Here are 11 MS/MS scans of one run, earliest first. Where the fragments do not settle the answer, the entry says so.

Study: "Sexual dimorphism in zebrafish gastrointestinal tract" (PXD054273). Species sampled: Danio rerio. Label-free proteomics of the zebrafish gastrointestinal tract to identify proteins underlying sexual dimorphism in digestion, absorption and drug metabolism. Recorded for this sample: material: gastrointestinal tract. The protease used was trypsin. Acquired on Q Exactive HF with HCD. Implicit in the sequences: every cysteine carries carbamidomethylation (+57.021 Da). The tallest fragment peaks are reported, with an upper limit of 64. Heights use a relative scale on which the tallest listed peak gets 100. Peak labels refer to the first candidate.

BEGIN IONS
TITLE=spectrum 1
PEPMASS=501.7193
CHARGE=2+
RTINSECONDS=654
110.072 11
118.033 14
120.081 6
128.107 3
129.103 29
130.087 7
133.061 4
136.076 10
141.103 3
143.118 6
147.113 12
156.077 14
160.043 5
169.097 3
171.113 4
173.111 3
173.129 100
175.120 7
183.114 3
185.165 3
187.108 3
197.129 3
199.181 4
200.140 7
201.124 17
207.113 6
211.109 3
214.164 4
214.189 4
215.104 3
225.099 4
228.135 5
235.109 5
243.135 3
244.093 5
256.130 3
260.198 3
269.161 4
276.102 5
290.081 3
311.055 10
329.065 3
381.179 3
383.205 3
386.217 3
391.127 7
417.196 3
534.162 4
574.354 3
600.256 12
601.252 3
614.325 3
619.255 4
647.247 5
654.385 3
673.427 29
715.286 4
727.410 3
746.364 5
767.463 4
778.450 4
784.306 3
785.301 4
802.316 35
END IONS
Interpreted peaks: 156.077 y1 +H | 269.161 y2 +I | 383.205 y3 +N | 600.256 y5 +GC | 715.286 y6 +D | 802.316 y7 +S | 201.124 b2 +SI | 784.306 y7-H2O | 183.114 b2-H2O | 173.129 a2 | 200.140 NI-CO internal | 228.135 NI internal | 110.072 imm. H
Leading candidate: SISDGCNIH, near certain
Calculated mass: 1001.4236 Da
Organism: Danio rerio

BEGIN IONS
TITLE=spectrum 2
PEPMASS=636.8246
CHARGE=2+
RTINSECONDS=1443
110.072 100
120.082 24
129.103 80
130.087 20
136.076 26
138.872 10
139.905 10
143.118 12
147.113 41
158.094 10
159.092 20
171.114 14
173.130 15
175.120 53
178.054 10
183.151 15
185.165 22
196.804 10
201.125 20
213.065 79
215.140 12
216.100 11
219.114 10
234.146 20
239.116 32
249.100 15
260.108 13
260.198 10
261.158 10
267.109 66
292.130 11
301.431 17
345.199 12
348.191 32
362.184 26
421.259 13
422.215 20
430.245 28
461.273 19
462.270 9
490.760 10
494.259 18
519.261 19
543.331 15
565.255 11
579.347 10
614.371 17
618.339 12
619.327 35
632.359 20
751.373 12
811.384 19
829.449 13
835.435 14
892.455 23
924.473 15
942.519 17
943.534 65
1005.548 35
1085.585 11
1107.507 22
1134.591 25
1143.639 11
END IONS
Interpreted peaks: 147.113 y1 +K | 234.146 y2 +S | 348.191 y3 +N | 461.273 y4 +I | 835.435 y7 +STW | 892.455 y8 +G | 1005.548 y9 +L | 1134.591 y10 +E | 267.109 b2 +HE | 811.384 b7 | 924.473 b8 +I | 129.103 y1-H2O | 130.087 y1-NH3 | 494.259 y9-H2O++ | 249.100 b2-H2O | 362.184 b3-H2O | 1107.507 b10-H2O | 239.116 a2 | 110.072 imm. H | 159.092 imm. W
Leading candidate: HELGSTWINSK with an M+1 precursor, near certain
Calculated mass: 1270.6306 Da
Organism: Danio rerio

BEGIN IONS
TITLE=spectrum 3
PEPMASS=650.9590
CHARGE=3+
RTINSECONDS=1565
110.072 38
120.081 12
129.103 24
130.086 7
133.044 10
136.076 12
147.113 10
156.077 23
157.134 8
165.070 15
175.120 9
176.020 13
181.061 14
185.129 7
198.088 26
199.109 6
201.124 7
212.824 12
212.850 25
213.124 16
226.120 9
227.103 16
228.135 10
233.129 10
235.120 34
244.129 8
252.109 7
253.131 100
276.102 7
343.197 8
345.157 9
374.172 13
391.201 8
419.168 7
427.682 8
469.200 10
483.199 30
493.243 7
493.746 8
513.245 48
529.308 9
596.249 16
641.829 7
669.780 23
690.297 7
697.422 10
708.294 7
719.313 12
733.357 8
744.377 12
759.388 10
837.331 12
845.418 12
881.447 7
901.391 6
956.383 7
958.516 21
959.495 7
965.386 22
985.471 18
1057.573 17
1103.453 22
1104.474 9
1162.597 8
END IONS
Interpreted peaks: 147.113 y1 +K | 956.383 y9 | 244.129 b2 +DK | 391.201 b3 +F | 129.103 y1-H2O | 130.086 y1-NH3 | 708.294 y7-NH3 | 226.120 b2-H2O | 227.103 b2-NH3 | 374.172 b3-NH3 | 120.081 imm. F | 133.044 imm. C(cam)
Leading candidate: DKFTQNM(+15.99)LCAGFMEGGK with an M+1 precursor, long shot

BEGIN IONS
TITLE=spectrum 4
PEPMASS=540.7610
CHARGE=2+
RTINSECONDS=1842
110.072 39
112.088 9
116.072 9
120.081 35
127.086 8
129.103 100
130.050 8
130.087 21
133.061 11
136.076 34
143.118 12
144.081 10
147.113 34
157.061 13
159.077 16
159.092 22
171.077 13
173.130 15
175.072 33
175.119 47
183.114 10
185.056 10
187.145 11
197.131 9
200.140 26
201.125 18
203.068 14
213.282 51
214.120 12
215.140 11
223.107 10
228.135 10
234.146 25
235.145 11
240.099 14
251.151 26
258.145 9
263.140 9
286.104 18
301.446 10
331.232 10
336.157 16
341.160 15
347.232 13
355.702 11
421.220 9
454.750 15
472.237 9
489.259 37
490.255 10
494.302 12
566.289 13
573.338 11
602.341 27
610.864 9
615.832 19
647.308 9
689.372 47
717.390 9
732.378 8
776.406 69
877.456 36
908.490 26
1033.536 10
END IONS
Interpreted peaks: 175.119 y1 +R | 489.259 y3 +WQ | 602.341 y4 +L | 689.372 y5 +S | 776.406 y6 +S | 877.456 y7 +T | 203.068 b2 +DS | 472.237 y3-NH3 | 185.056 b2-H2O | 286.104 b3-H2O | 175.072 a2 | 112.088 imm. R-NH3 | 159.092 imm. W
Leading candidate: DSTSSLWQR with an M+1 precursor, near certain
Calculated mass: 1078.5043 Da
Organism: Danio rerio

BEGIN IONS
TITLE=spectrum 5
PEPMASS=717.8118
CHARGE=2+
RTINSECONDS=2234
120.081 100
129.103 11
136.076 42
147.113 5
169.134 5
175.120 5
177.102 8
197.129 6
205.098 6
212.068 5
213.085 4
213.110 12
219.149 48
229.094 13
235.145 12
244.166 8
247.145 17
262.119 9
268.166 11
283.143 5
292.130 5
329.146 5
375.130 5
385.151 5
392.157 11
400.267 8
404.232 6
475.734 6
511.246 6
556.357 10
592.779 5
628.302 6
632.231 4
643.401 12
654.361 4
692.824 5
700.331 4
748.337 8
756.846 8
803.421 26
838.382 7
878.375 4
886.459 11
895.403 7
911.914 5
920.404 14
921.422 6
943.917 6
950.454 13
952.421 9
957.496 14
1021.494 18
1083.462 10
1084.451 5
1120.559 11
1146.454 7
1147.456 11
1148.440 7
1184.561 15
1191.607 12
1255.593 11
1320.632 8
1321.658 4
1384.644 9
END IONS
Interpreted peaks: 147.113 y1 +K | 920.404 y8 | 1083.462 y9 +Y | 205.098 b2 +GF | 129.103 y1-H2O | 177.102 a2 | 120.081 imm. F | 136.076 imm. Y
Leading candidate: GFFYEESENANK, toss-up

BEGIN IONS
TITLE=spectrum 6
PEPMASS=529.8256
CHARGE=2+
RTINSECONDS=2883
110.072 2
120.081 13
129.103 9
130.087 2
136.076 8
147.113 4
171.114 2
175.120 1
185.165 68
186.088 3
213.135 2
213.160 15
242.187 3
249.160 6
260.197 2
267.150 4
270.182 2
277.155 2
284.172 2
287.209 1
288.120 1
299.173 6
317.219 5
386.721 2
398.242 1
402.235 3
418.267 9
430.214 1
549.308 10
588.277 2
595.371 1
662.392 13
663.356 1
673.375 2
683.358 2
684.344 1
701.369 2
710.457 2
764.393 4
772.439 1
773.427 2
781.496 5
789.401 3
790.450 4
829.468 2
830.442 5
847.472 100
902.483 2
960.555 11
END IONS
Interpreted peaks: 147.113 y1 +K | 284.172 y2 +H | 710.457 y6 | 781.496 y7 +A | 277.155 b2 +YL | 129.103 y1-H2O | 130.087 y1-NH3 | 249.160 a2 | 110.072 imm. H | 136.076 imm. Y
Leading candidate: YLASLLLHK with an M+1 precursor, toss-up

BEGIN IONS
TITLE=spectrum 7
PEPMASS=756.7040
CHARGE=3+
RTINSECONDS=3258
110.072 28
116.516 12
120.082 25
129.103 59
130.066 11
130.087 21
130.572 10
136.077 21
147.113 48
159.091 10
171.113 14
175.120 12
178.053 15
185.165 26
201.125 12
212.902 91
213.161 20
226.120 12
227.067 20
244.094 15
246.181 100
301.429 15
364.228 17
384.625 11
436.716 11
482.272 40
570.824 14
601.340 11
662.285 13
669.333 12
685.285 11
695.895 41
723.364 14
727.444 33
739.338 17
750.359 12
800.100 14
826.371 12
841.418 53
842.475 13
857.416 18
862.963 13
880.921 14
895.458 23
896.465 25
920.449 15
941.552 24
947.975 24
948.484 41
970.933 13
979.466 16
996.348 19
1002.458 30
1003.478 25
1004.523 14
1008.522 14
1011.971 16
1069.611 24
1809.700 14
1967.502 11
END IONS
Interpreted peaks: 147.113 y1 +K | 246.181 y2 +V | 727.444 y6 | 364.228 y6++ | 842.475 y7 +D | 941.552 y8 +V | 1069.611 y9 +Q | 570.824 y10++ +A | 695.895 y12++ +HL | 129.103 y1-H2O | 130.087 y1-NH3 | 227.067 b2-H2O | 1002.458 b17-H2O++ | 750.359 p-H2O+++ | 482.272 DLRP internal | 110.072 imm. H | 159.091 imm. W
Leading candidate: EDQGNM(+15.99)WHLAQVDLRPDVK with an M+1 precursor, likely; EDQGNMW(+15.99)HLAQVDLRPDVK with an M+1 precursor, long shot
The doubt is over which residue is modified.
Organism: Danio rerio

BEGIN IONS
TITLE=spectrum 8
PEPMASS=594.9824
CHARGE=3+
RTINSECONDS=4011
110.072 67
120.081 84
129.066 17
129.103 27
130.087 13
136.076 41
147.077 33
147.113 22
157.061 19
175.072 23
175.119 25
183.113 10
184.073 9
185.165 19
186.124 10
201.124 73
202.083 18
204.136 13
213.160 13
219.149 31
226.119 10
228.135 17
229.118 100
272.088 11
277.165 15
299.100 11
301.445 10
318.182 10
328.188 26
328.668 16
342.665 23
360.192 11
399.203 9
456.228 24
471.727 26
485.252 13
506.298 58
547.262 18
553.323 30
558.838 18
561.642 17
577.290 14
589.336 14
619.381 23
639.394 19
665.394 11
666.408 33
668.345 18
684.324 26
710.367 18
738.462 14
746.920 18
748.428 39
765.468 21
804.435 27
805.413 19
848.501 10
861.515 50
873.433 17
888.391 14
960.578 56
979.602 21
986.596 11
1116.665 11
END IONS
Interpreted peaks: 175.119 y1 +R | 639.394 y5 | 738.462 y6 +V | 979.602 y8 +QL | 1116.665 y9 +H | 558.838 y9++ | 665.394 y11++ +NV | 746.920 y12++ +Y | 804.435 y13++ +D | 175.072 b2 +SS | 157.061 b2-H2O | 272.088 b3-H2O | 147.077 a2 | 110.072 imm. H | 136.076 imm. Y
Leading candidate: SSDYNVHQLVTHLLR with an M+1 precursor, near certain
Calculated mass: 1780.9220 Da
Organism: Danio rerio

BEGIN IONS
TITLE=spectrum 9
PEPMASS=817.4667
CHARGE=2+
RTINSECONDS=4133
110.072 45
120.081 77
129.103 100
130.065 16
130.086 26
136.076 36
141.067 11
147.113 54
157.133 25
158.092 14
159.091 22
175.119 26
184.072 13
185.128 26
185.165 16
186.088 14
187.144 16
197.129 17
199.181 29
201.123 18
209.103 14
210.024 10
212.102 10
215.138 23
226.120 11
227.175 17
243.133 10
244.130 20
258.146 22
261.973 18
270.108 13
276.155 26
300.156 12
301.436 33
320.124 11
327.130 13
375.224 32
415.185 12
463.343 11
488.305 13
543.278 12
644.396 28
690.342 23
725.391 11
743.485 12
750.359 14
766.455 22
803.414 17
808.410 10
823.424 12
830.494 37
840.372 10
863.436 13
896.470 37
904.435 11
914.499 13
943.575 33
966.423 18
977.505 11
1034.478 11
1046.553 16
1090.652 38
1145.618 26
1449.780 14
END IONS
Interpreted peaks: 147.113 y1 +K | 276.155 y2 +E | 375.224 y3 +V | 488.305 y4 +I | 644.396 y6 +GV | 830.494 y8 +SV | 943.575 y9 +L | 1090.652 y10 +F | 185.128 b2 +AL | 300.156 b3 +D | 415.185 b4 +D | 543.278 b5 +K | 690.342 b6 +F | 803.414 b7 +L | 1046.553 b10 +SVG | 1145.618 b11 +V | 129.103 y1-H2O | 130.086 y1-NH3 | 258.146 y2-H2O | 157.133 a2 | 201.123 LS internal | 244.130 DK internal | 120.081 imm. F
Leading candidate: ALDDKFLSVGVIVEK with an M+1 precursor, near certain
Calculated mass: 1631.9134 Da
Organism: Danio rerio

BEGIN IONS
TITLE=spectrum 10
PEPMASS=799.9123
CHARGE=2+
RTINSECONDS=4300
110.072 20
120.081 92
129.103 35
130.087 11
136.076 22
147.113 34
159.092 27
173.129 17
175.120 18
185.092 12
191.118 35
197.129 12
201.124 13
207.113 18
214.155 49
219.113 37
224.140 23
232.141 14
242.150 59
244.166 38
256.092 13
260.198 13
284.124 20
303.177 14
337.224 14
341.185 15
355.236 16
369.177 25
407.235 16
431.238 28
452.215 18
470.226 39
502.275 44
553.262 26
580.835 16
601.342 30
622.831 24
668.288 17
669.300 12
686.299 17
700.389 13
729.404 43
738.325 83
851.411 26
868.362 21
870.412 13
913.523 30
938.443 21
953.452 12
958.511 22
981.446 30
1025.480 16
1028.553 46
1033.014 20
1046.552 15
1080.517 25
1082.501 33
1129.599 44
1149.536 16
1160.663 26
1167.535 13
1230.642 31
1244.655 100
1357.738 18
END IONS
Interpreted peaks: 175.120 y1 +R | 232.141 y2 +G | 303.177 y3 +A | 431.238 y5 +GA | 502.275 y6 +A | 601.342 y7 +V | 729.404 y8 +Q | 913.523 y10 +LA | 1028.553 y11 +D | 1129.599 y12 +T | 1230.642 y13 +T | 256.092 b3 +TN(-17.03)G | 369.177 b4 +L | 470.226 b5 +T | 686.299 b7 +TD | 870.412 b9 +LA | 452.215 b5-H2O | 553.262 b6-H2O | 668.288 b7-H2O | 981.446 b10-NH3 | 1080.517 b11-NH3 | 341.185 a4
Leading candidate: TN(-17.03)GLTTDLAQVAGAAGR, likely

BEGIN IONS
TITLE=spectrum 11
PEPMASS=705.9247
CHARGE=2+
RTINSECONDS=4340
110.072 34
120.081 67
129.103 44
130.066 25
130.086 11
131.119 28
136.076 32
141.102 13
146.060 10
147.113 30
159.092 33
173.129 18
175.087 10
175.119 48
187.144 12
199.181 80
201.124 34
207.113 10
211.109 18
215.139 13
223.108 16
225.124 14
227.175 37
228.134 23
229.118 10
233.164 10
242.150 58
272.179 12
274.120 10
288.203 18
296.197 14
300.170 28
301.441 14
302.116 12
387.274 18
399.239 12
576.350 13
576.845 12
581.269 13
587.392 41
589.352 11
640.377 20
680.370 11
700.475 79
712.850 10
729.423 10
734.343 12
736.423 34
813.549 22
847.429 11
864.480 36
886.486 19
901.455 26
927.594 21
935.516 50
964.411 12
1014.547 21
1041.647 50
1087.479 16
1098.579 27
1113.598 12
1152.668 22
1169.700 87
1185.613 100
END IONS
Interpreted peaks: 175.119 y1 +R | 288.203 y2 +L | 387.274 y3 +V | 587.392 y5 +SI | 700.475 y6 +L | 813.549 y7 +I | 927.594 y8 +N | 1041.647 y9 +N | 1169.700 y10 +Q | 242.150 b2 +IQ | 1152.668 y10-NH3 | 576.350 y10-H2O++ | 576.845 y10-NH3++ | 640.377 y11-H2O++ | 225.124 b2-NH3 | 581.269 b5-NH3
Leading candidate: IQQNNILSIVLR, near certain
Calculated mass: 1409.8354 Da
Organism: Danio rerio